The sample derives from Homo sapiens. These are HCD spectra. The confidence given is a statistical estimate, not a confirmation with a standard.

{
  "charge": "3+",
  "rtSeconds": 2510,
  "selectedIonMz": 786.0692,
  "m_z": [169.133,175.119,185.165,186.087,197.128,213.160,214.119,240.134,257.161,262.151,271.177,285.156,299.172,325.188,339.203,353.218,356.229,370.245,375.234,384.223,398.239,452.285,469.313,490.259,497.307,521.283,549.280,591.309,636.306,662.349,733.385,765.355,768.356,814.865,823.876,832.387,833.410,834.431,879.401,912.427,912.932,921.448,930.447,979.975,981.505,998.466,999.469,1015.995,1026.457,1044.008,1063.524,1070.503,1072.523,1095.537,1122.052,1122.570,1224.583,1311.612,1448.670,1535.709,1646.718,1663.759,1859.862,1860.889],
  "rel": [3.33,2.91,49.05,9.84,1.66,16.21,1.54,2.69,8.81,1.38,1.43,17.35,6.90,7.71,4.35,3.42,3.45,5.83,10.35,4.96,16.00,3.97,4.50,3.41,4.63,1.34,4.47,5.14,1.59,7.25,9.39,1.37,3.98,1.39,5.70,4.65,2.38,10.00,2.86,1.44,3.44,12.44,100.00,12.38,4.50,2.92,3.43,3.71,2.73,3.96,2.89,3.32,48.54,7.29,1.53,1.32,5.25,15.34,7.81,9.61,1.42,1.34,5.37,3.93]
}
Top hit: LVGGAVPVQSHSENFTAATDLSR [high]
Modifications: none; Theoretical neutral mass: 2355.1819 Da; Precursor error: +1.6 ppm; Share of listed intensity explained: 85%; Bond coverage: 20 of 22; Protein's organism: Homo sapiens; Observed mass: 2355.186 Da; Stretches of unproven order: G4-A5, P7-V8
Annotation:
ion	m/z
internal-VP-CO	169.13
y(1)	175.12
a(2)	185.17
internal-GGA	186.09
internal-VP	197.13
b(2)	213.16
internal-VGG	214.12
y(2)	262.15
internal-VGGA	285.16
internal-PVQ	325.19
a(5)	370.25
y(3)	375.23
b(5)	398.24
a(6)	469.31
y(4)	490.26
b(6)	497.31
internal-PVQSH	549.28
y(5)	591.31
internal-PVQSHS	636.31
y(6)	662.35
y(7)	733.39
y(14)²⁺	768.36
y(15)-NH3²⁺	823.88
y(15)²⁺	832.39
y(8)	834.43
y(17)-H2O²⁺	921.45
y(17)²⁺	930.45
y(18)²⁺	979.98
y(9)	981.51
y(20)²⁺	1044.01
y(21)-H2O²⁺	1063.52
y(21)²⁺	1072.52
y(10)	1095.54
y(22)²⁺	1122.05
y(11)	1224.58
y(12)	1311.61
y(13)	1448.67
y(14)	1535.71
y(15)-NH3	1646.72
y(15)	1663.76